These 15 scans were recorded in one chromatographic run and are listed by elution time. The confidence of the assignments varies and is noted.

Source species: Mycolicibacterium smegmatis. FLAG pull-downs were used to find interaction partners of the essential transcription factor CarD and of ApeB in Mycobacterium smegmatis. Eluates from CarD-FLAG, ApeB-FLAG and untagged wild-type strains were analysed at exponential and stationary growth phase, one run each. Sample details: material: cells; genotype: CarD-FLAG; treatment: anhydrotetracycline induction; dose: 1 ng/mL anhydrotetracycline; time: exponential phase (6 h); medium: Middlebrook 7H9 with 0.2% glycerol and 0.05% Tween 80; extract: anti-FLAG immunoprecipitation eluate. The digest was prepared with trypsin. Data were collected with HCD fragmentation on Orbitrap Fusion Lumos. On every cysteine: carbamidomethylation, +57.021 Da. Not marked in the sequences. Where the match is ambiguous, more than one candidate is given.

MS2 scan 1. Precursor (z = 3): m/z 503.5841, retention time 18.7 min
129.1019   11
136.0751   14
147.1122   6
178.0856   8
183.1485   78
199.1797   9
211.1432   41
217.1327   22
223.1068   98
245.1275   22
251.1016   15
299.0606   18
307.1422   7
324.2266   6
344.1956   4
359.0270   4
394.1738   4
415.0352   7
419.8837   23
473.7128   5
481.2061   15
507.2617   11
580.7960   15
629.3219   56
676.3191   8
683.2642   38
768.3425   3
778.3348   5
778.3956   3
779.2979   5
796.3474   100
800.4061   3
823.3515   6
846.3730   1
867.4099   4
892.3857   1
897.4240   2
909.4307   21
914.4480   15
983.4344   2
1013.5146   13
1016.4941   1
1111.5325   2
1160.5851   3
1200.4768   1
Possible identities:
#1 SYPFVNEQMHKK picked at isotope +1 | confident
Peak assignments:
* 129.1019 = y1-H2O
* 136.0751 = Imm-Y
* 147.1122 = y1
* 223.1068 = a2
* 251.1016 = b2
* 344.1956 = PFV internal
* 419.8837 = y10^3+
* 507.2617 = y8^2+
* 580.7960 = y9^2+
* 629.3219 = y10^2+
* 800.4061 = y6
* 897.4240 = y7-NH3
* 914.4480 = y7
* 1013.5146 = y8
* 1160.5851 = y9

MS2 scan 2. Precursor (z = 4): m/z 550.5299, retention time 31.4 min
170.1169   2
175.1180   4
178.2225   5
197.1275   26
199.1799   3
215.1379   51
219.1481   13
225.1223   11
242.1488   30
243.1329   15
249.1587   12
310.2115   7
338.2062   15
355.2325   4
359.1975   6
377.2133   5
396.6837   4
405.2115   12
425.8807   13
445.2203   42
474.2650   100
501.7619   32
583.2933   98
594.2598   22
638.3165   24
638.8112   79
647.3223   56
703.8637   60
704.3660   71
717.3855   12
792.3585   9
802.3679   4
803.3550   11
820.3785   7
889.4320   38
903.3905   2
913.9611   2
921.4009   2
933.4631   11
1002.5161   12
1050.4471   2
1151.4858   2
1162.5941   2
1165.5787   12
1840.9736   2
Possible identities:
#1 VFQVLRAPHTEEPTNW(+31.99)SR | possible
Peak assignments:
* 175.1180 = y1
* 219.1481 = a2
* 396.6837 = y6^2+
* 474.2650 = b4
* 594.2598 = y4
* 704.3660 = b12^2+
* 792.3585 = y6
* 903.3905 = y7-H2O
* 921.4009 = y7
* 1050.4471 = y8
* 1151.4858 = y9

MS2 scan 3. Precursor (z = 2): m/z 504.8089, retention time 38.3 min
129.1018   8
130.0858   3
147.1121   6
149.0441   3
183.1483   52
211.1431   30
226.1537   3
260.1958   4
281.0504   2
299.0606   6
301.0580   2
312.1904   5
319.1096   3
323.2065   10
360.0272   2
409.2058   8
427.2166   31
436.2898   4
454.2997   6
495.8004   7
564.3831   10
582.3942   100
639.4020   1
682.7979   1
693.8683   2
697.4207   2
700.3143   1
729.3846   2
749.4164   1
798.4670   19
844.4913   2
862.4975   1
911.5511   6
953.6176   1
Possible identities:
#1 PLTDPPKLK | confident
Peak assignments:
* 129.1018 = y1-H2O
* 130.0858 = y1-NH3
* 147.1121 = y1
* 183.1483 = a2
* 211.1431 = b2
* 226.1537 = PK internal
* 260.1958 = y2
* 312.1904 = b3
* 323.2065 = PPK internal
* 409.2058 = b4-H2O
* 427.2166 = b4
* 436.2898 = PPKL internal
* 495.8004 = precursor-H2O^2+
* 582.3942 = y5
* 697.4207 = y6
* 749.4164 = b7
* 798.4670 = y7
* 844.4913 = b8-H2O
* 862.4975 = b8
* 911.5511 = y8

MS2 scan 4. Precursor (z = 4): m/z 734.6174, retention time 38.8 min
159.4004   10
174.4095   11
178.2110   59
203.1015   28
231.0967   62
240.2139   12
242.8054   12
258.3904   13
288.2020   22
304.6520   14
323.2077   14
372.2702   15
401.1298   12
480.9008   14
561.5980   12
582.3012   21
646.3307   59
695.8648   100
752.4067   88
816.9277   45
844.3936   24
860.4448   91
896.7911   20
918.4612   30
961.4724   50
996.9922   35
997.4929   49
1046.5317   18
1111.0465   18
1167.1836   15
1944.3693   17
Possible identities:
#1 TEELNKEVASN(+0.98)SELVQSSRSEVTELR | probable
Peak assignments:
* 203.1015 = a2
* 231.0967 = b2
* 288.2020 = y2
* 582.3012 = y10^2+
* 646.3307 = y11^2+
* 695.8648 = y12^2+
* 752.4067 = y13^2+
* 816.9277 = y14^2+
* 844.3936 = b7
* 860.4448 = y15^2+
* 961.4724 = y17^2+
* 996.9922 = y18^2+
* 997.4929 = y18^2+ isotope
* 1046.5317 = y19^2+
* 1111.0465 = y20^2+

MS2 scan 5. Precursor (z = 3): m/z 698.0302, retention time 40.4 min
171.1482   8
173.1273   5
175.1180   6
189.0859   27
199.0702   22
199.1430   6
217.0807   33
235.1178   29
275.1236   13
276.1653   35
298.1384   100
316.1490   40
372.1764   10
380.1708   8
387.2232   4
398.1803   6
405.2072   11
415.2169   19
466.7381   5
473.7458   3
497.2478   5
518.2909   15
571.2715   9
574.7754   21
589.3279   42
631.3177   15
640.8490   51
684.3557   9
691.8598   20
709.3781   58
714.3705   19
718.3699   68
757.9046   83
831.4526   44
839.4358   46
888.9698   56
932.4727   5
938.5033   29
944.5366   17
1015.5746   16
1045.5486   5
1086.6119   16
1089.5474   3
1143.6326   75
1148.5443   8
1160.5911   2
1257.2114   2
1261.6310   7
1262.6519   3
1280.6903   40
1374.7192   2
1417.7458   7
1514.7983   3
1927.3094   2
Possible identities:
#1 DTVVYPHHGAALIEAIETR | confident
Peak assignments:
* 171.1482 = VV-CO internal
* 175.1180 = y1
* 189.0859 = a2
* 199.0702 = b2-H2O
* 199.1430 = VV internal
* 217.0807 = b2
* 235.1178 = PH internal
* 275.1236 = HH internal
* 276.1653 = y2
* 298.1384 = b3-H2O
* 316.1490 = b3
* 372.1764 = PHH internal
* 387.2232 = a4
* 398.1803 = YPH internal
* 405.2072 = y3
* 415.2169 = b4
* 497.2478 = VYPH internal
* 518.2909 = y4
* 571.2715 = PHHGAA internal
* 574.7754 = b11^2+
* 589.3279 = y5
* 631.3177 = b12^2+
* 640.8490 = y12^2+
* 709.3781 = y13^2+
* 718.3699 = y6
* 757.9046 = y14^2+
* 831.4526 = y7
* 839.4358 = y15^2+
* 888.9698 = y16^2+
* 938.5033 = y17^2+
* 944.5366 = y8
* 1015.5746 = y9
* 1086.6119 = y10
* 1143.6326 = y11
* 1148.5443 = b11
* 1261.6310 = b12
* 1280.6903 = y12
* 1374.7192 = b13
* 1417.7458 = y13
* 1514.7983 = y14

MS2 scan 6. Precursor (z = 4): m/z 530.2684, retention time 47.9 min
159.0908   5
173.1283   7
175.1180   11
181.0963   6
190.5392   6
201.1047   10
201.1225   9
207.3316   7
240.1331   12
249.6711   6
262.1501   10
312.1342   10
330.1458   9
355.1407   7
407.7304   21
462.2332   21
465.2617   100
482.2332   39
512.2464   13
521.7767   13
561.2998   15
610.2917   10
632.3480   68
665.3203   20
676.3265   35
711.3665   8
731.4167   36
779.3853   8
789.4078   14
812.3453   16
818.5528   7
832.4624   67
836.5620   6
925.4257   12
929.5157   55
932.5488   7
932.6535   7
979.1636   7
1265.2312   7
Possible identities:
#1 KGEFVDLFEKLN(+0.98)SQGYSR | confident
Peak assignments:
* 175.1180 = y1
* 262.1501 = y2
* 462.2332 = b4
* 482.2332 = y4
* 561.2998 = b5
* 610.2917 = y5
* 665.3203 = y11^2+
* 676.3265 = b6
* 711.3665 = b12^2+
* 779.3853 = y13^2+
* 789.4078 = b7
* 812.3453 = y7
* 925.4257 = y8

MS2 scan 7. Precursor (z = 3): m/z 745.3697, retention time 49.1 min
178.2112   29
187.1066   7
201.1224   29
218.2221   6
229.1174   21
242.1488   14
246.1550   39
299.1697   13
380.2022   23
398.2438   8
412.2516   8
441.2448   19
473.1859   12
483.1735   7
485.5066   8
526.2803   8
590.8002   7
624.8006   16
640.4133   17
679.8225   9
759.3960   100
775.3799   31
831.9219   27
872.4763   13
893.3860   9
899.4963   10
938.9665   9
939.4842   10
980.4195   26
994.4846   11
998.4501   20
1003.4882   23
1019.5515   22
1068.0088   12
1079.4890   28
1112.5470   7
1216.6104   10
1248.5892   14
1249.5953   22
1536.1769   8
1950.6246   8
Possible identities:
#1 VEEDVLTSIHIEEHEIDAR | confident
Peak assignments:
* 201.1224 = a2
* 229.1174 = b2
* 246.1550 = y2
* 473.1859 = b4
* 624.8006 = y10^2+
* 775.3799 = y13^2+
* 831.9219 = y14^2+
* 938.9665 = y16^2+
* 994.4846 = y17-H2O^2+
* 998.4501 = y8
* 1003.4882 = y17^2+
* 1068.0088 = y18^2+
* 1248.5892 = y10

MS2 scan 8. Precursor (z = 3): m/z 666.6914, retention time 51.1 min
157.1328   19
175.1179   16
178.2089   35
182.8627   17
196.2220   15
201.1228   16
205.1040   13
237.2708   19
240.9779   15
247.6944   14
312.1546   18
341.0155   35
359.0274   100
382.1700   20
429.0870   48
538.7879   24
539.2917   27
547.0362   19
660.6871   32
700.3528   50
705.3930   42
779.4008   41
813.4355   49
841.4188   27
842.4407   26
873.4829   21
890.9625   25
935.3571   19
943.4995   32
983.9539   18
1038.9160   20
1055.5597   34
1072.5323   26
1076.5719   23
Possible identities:
#1 RMNIGQILETHLGW(+31.99)VAK | probable
Peak assignments:
* 201.1228 = y2-NH3
* 660.6871 = precursor-H2O^3+
* 700.3528 = b6
* 705.3930 = y6
* 813.4355 = b7
* 841.4188 = b14^2+
* 842.4407 = y7
* 890.9625 = b15^2+
* 943.4995 = y8
* 1055.5597 = b9
* 1072.5323 = y9

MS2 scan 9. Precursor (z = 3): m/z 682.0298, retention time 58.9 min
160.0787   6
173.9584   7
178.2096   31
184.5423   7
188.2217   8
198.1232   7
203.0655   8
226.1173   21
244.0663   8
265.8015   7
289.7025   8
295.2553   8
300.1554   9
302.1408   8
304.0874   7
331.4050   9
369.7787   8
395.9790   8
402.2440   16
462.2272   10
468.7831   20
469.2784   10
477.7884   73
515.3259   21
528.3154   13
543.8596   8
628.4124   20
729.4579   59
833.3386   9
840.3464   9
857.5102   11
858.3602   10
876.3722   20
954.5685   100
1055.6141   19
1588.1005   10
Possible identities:
#1 MTTQDVEAITPQTLINIR | probable
Peak assignments:
* 198.1232 = PQ-CO internal
* 226.1173 = PQ internal
* 300.1554 = VEA internal
* 402.2440 = y3
* 468.7831 = y8-H2O^2+
* 469.2784 = y8-NH3^2+
* 477.7884 = y8^2+
* 515.3259 = y4
* 528.3154 = y9^2+
* 628.4124 = y5
* 729.4579 = y6
* 857.5102 = y7
* 858.3602 = b8-H2O
* 876.3722 = b8
* 954.5685 = y8
* 1055.6141 = y9

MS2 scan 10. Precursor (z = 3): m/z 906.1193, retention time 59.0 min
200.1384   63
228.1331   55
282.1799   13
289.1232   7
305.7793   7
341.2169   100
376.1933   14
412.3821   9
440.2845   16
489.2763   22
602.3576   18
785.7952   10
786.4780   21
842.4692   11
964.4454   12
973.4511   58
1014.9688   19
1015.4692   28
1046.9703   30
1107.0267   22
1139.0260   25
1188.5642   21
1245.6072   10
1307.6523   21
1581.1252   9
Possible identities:
#1 NLLVAIM(+15.99)PW(+31.99)EGHNYEDAIILSNR | unlikely
Peak assignments:
* 200.1384 = a2
* 228.1331 = b2
* 341.2169 = b3
* 376.1933 = y3
* 440.2845 = b4
* 489.2763 = y4
* 602.3576 = y5
* 786.4780 = y7
* 964.4454 = y16-H2O^2+
* 973.4511 = y16^2+
* 1014.9688 = y17-CH4SO^2+
* 1015.4692 = y17-CH4SO^2+ isotope
* 1046.9703 = y17^2+
* 1107.0267 = y19-CH4SO^2+
* 1139.0260 = y19^2+
* 1188.5642 = y20^2+
* 1307.6523 = y11

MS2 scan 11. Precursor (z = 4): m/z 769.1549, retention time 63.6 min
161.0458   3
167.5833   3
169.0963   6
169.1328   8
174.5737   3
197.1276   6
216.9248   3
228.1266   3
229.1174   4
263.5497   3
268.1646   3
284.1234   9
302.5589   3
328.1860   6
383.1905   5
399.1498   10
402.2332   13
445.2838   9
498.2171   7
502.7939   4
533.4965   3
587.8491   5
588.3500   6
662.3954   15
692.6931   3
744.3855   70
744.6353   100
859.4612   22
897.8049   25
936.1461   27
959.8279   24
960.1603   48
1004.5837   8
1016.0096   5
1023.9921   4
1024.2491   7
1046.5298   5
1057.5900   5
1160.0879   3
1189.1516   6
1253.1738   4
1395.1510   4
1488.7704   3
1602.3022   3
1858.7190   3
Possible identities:
#1 VPADN(+0.98)AEYVGVRDVVGQEGLDKVFQVLR | probable
Peak assignments:
* 169.1328 = a2
* 197.1276 = b2
* 268.1646 = b3
* 284.1234 = PAD internal
* 383.1905 = b4
* 399.1498 = PADN(+0.98) internal
* 445.2838 = y7^2+
* 498.2171 = b5
* 502.7939 = y8^2+
* 587.8491 = y10^2+
* 588.3500 = y10^2+ isotope
* 662.3954 = y5
* 744.3855 = y27^4+
* 744.6353 = y27^4+ isotope
* 859.4612 = y23^3+
* 897.8049 = y24^3+
* 936.1461 = y25^3+
* 959.8279 = y26^3+
* 960.1603 = y26^3+ isotope
* 1004.5837 = y8
* 1057.5900 = y19^2+
* 1253.1738 = y22^2+

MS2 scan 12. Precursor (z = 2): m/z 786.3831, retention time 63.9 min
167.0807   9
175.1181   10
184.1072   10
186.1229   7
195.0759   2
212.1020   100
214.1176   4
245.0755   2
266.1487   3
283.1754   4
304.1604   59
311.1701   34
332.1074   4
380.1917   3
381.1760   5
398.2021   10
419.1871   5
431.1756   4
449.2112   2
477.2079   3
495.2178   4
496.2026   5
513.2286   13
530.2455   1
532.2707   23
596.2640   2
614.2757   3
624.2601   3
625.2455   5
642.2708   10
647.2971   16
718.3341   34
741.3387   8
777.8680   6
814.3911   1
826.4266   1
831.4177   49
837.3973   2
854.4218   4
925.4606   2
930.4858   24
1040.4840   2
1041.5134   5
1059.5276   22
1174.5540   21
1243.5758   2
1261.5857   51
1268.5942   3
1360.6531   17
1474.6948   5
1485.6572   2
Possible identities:
#1 PNVSDEVLADLDER | confident
Peak assignments:
* 175.1181 = y1
* 184.1072 = a2
* 186.1229 = NV-CO internal
* 195.0759 = b2-NH3
* 212.1020 = b2
* 214.1176 = NV internal
* 245.0755 = DE internal
* 283.1754 = a3
* 304.1604 = y2
* 311.1701 = b3
* 332.1074 = SDE internal
* 380.1917 = b4-H2O
* 381.1760 = b4-NH3
* 398.2021 = b4
* 419.1871 = y3
* 431.1756 = VSDE internal
* 495.2178 = b5-H2O
* 496.2026 = b5-NH3
* 513.2286 = b5
* 532.2707 = y4
* 614.2757 = a6
* 624.2601 = b6-H2O
* 625.2455 = b6-NH3
* 642.2708 = b6
* 647.2971 = y5
* 718.3341 = y6
* 741.3387 = b7
* 777.8680 = precursor-NH3^2+
* 814.3911 = y7-NH3
* 826.4266 = a8
* 831.4177 = y7
* 837.3973 = b8-NH3
* 854.4218 = b8
* 925.4606 = b9
* 930.4858 = y8
* 1040.4840 = b10
* 1041.5134 = y9-H2O
* 1059.5276 = y9
* 1174.5540 = y10
* 1243.5758 = y11-H2O
* 1261.5857 = y11
* 1268.5942 = b12
* 1360.6531 = y12
* 1474.6948 = y13

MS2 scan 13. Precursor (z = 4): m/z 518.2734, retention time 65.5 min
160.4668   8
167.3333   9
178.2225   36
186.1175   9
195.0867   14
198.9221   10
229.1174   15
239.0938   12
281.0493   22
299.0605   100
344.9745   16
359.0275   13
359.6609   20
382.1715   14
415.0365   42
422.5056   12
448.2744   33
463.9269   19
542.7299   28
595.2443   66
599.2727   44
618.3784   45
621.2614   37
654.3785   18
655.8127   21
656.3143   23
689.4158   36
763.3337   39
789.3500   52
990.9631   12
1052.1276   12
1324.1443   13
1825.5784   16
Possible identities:
#1 GHDLGDPAIDALLAAGITTVK plus a sodium ion in place of a proton (+21.982 Da), site not determined | possible
Peak assignments:
* 195.0867 = b2
* 229.1174 = DL internal
* 382.1715 = b8^2+
* 448.2744 = y4
* 542.7299 = b11^2+
* 595.2443 = b6
* 599.2727 = b12^2+
* 618.3784 = y6
* 654.3785 = y13^2+
* 655.8127 = b13^2+
* 656.3143 = b13^2+ isotope
* 689.4158 = y7
* 763.3337 = b8

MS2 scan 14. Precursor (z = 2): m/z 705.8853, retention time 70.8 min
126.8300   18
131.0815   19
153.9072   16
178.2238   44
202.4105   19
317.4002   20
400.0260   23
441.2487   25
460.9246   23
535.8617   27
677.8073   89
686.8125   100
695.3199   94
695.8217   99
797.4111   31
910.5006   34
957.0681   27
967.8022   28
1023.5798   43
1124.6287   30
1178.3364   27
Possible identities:
#1 SAQTLLENLFFK | probable
Peak assignments:
* 131.0815 = a2
* 441.2487 = y3
* 797.4111 = y6
* 910.5006 = y7
* 1023.5798 = y8
* 1124.6287 = y9

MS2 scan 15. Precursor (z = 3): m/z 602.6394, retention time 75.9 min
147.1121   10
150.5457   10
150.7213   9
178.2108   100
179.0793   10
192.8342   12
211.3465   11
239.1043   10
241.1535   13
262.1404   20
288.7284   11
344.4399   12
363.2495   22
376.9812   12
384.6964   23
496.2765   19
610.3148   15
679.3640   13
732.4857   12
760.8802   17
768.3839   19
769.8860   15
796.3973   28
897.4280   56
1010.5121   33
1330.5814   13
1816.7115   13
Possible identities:
#1 (+26.02)-ELDRLDEIWNTFTK | unlikely
Peak assignments:
* 147.1121 = y1
* 241.1535 = a2
* 384.6964 = b6^2+
* 496.2765 = y4
* 610.3148 = y5
* 768.3839 = b6
* 796.3973 = y6
* 897.4280 = b7
* 1010.5121 = b8